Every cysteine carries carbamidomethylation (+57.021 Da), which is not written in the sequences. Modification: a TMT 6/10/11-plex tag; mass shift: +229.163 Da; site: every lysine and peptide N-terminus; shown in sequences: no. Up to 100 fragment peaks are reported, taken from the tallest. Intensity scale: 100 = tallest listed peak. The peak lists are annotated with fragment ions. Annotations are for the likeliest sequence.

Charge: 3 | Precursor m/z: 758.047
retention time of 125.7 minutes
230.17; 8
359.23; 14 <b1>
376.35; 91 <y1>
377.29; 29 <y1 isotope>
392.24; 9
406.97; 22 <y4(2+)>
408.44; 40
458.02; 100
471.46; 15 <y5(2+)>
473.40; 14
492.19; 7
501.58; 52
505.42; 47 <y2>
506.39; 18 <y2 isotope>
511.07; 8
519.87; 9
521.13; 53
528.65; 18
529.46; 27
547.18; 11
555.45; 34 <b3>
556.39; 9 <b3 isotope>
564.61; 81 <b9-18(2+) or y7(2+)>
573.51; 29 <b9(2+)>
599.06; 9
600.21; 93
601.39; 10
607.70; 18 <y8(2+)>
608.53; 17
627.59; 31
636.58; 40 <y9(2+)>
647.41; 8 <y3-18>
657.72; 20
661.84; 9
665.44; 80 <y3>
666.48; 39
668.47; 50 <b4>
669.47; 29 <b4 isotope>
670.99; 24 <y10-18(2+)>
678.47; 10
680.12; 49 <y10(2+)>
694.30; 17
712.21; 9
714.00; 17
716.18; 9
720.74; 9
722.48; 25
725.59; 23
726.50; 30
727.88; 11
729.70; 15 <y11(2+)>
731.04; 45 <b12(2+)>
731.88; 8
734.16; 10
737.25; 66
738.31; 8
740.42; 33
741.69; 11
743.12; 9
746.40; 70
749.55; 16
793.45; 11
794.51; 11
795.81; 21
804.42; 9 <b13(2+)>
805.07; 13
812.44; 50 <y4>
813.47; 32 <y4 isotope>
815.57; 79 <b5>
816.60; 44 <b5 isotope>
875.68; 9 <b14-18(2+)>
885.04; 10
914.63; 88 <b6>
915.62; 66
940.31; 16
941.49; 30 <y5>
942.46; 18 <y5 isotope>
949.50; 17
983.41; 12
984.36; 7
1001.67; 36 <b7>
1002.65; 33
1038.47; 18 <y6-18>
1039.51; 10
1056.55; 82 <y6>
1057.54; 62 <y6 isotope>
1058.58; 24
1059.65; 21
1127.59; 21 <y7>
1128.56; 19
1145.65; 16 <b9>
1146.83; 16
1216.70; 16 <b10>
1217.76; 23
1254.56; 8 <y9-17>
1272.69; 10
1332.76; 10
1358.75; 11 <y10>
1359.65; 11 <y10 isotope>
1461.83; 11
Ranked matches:
- EPVLFVSGSADEM[Oxidation]CEK	confident
Mods: oxidation on M13; Calculated mass: 2271.1169 Da; Explained intensity: 51%; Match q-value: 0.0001; Protein match: Testis-expressed protein 30 (TEX30, Q5JUR7); Precursor neutral mass: 2271.119 Da; Residues the ladder does not order: P2-V3

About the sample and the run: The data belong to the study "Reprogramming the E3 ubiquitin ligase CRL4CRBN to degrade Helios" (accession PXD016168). Sampled organism(s): Homo sapiens. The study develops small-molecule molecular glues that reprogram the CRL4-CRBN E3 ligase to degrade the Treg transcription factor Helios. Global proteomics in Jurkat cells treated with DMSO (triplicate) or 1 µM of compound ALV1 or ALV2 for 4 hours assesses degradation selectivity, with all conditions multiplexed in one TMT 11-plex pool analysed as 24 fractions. Sample conditions: run type: fraction series; strain: Jurkat; material: cells; health: T-cell acute lymphoblastic leukemia cell line; time: 4 hours; tmt channels: vehicle (DMSO) x3, ALV1 1 µM, ALV2 1 µM; fraction: 19. The proteins were cleaved with trypsin. Spectra from Orbitrap Fusion Lumos, fragmentation method CID. Low-resolution MS/MS; allow 0.5 m/z on fragment masses.